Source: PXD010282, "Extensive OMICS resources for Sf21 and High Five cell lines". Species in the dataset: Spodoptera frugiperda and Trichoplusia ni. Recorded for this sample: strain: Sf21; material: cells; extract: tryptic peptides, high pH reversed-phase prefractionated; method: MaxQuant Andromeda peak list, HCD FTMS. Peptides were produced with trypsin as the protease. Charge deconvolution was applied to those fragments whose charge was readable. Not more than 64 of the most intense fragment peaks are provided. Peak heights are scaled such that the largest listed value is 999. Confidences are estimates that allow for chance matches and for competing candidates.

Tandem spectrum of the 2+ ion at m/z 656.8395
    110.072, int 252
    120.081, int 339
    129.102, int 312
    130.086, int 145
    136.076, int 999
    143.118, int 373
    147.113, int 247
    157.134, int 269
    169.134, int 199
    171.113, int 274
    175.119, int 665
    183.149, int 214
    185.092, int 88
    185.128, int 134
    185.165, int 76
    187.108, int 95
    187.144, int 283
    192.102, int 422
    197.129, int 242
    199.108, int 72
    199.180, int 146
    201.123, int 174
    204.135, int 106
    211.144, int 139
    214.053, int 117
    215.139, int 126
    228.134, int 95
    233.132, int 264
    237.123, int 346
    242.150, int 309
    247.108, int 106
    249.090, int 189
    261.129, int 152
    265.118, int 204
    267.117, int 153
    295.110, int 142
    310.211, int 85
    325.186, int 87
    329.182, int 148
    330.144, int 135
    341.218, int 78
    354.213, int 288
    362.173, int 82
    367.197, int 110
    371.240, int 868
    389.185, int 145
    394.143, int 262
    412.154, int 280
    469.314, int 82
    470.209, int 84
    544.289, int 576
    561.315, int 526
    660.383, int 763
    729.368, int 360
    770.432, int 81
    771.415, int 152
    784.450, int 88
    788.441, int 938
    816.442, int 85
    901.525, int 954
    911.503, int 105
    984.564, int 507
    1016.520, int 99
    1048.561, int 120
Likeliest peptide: YTM[Oxidation]LQVW[Trp->Kynurenin]PVR [probable, 90%]
Molecular formula: C60H93N15O16S
Matched intensity: 62%
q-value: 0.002
Measured neutral mass: 1311.664 Da
Matched peaks: 136.08: imm. Y, 169.13: int. PV-28, 175.12: y1, 197.13: int. PV, 228.13: int. QV, 233.13: int. M[Oxidation]L-28, 237.12: a2, 242.15: int. LQ, 247.11: b2-18, 249.09: int. TM[Oxidation], 261.13: int. M[Oxidation]L, 265.12: b2, 341.22: int. LQV, 354.21: y3-17, 362.17: int. TM[Oxidation]L, 371.24: y3, 389.19: int. M[Oxidation]LQ, 394.14: b3-18, 412.15: b3, 544.29: y4-17, 561.32: y4, 660.38: y5, 771.42: y6-17, 788.44: y6, 901.53: y7, 984.56: y8-64, 1048.56: y8